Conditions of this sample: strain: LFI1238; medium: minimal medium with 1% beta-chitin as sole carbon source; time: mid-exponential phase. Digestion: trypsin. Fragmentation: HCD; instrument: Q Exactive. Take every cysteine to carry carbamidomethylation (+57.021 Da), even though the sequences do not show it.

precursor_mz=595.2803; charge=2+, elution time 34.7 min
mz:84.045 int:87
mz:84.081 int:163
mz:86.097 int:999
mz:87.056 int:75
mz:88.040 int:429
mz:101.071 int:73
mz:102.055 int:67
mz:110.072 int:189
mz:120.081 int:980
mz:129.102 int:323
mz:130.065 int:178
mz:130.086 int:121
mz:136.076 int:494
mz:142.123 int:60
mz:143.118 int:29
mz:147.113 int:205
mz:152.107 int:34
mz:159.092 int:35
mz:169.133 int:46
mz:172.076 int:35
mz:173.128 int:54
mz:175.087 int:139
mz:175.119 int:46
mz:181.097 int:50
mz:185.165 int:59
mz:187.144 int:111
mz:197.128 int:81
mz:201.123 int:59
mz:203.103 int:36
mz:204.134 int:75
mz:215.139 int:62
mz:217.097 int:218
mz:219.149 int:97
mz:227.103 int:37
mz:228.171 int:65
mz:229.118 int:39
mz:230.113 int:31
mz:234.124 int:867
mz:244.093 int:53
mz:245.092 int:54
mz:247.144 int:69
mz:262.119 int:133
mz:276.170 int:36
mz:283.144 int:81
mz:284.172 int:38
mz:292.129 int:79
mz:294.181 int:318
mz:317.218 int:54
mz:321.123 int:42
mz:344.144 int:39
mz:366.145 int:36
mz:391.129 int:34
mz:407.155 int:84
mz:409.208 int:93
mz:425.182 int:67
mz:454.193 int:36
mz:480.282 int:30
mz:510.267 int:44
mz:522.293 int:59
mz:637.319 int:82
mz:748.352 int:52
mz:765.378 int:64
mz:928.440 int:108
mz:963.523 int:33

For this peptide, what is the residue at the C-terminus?
Lysine, symbol K.

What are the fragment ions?
mz,ion
84.045,Q-NH3 immonium
84.081,K-NH3 immonium
86.097,L/I immonium
87.056,a1
88.040,D immonium
101.071,Q immonium
120.081,F immonium
129.102,y1-H2O
130.086,y1-NH3
136.076,Y immonium
147.113,y1
201.123,internal DI-CO
229.118,internal DI
234.124,a2
244.093,internal QD
245.092,b2-NH3
262.119,b2
276.170,y2-H2O
292.129,internal YQ
294.181,y2
344.144,internal DID
407.155,internal YQD
409.208,y3
425.182,b3
522.293,y4
637.319,y5
748.352,y6-NH3
765.378,y6
928.440,y7

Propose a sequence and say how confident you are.
NFYQDIDFK
Confidence: confident
Alternatives: none found

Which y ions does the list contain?
y1, y2, y3, y4, y5, y6 and y7.

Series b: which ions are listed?
b2 and b3.

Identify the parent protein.
Nucleotide-binding protein VSAL_I1728 (VSAL_I1728, B6EN03), residues 88 to 96.

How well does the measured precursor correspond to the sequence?
Calculation gives m/z 595.2798, hence an error of +0.8 ppm.